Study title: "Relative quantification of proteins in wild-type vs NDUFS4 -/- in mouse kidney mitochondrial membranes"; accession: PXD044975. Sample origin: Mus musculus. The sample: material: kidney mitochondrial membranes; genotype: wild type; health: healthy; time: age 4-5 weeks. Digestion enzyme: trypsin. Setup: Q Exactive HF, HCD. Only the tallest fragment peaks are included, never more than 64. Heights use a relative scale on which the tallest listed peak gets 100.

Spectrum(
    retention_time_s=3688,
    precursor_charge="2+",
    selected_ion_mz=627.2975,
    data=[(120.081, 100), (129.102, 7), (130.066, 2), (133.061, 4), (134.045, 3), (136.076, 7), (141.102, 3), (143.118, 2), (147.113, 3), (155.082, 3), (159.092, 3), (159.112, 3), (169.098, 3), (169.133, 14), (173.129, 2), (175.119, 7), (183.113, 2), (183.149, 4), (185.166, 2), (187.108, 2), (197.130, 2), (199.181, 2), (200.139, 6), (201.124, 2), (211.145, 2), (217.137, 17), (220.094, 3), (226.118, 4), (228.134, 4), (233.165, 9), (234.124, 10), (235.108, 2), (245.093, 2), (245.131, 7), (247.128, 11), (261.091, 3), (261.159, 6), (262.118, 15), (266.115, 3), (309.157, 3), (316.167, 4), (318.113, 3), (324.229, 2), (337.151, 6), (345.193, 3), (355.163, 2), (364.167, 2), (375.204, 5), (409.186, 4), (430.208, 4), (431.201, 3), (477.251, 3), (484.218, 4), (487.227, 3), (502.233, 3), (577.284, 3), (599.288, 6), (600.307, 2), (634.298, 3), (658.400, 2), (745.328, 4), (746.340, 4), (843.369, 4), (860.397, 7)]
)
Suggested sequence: IMEGPAFNFLD [very likely]
Mods: none
Formula: C58H84N12O17S
Error: +0.5 ppm
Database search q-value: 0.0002
Protein match: Pyruvate dehydrogenase E1 component subunit beta, mitochondrial (Pdhb, Q9D051)
Protein positions: 309-319
Neutral mass: 1252.580 Da
Annotated peaks: 134.045 is y1, 247.128 is y2, 245.131 is b2, 599.288 is b6, 860.397 is b8, 843.369 is b8-17, 217.137 is a2, 141.102 is int PA-28, 155.082 is int GP, 169.098 is int PA, 226.118 is int GPA, 233.165 is int FL-28, 234.124 is int FN-28, 261.091 is int ME, 261.159 is int FL, 262.118 is int FN, 316.167 is int PAF, 318.113 is int MEG, 355.163 is int EGPA, 375.204 is int NFL, 409.186 is int FNF, 430.208 is int PAFN, 120.081 is Imm-F